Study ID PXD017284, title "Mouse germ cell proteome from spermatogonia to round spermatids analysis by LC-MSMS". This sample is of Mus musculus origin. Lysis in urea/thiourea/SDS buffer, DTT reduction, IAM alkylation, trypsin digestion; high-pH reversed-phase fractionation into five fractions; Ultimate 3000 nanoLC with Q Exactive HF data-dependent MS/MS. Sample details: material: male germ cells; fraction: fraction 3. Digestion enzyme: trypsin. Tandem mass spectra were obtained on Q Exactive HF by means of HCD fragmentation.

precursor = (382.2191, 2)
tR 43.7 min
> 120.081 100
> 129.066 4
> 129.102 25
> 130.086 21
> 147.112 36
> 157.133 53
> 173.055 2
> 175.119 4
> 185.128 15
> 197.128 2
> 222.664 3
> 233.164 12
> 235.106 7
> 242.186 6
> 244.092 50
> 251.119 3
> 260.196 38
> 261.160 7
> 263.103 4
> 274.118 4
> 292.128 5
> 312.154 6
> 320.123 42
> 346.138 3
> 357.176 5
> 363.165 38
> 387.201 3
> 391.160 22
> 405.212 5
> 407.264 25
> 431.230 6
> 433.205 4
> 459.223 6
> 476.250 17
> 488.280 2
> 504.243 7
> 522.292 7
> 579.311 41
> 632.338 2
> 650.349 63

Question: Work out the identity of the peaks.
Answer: 147.112 = y1 +K; 260.196 = y2 +L; 407.264 = y3 +F; 522.292 = y4 +D; 579.311 = y5 +G; 650.349 = y6 +A; 185.128 = b2 +LA; 357.176 = b4 +GD; 504.243 = b5 +F; 129.102 = y1-H2O; 130.086 = y1-NH3; 242.186 = y2-H2O; 632.338 = y6-H2O; 157.133 = a2; 476.250 = a5; 129.066 = internal-AG; 173.055 = internal-GD; 233.164 = internal-FL-CO; 235.106 = internal-DF-CO; 244.092 = internal-AGD; 261.160 = internal-FL; 263.103 = internal-DF; 320.123 = internal-GDF; 391.160 = internal-AGDF; 433.205 = internal-GDFL; 120.081 = F immonium

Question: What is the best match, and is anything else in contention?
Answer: LAGDFLK
P(correct): 99%

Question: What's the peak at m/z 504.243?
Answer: m/z 504.243 is labelled b5, which refers to the first 5 residues (LAGDF), charge 1+.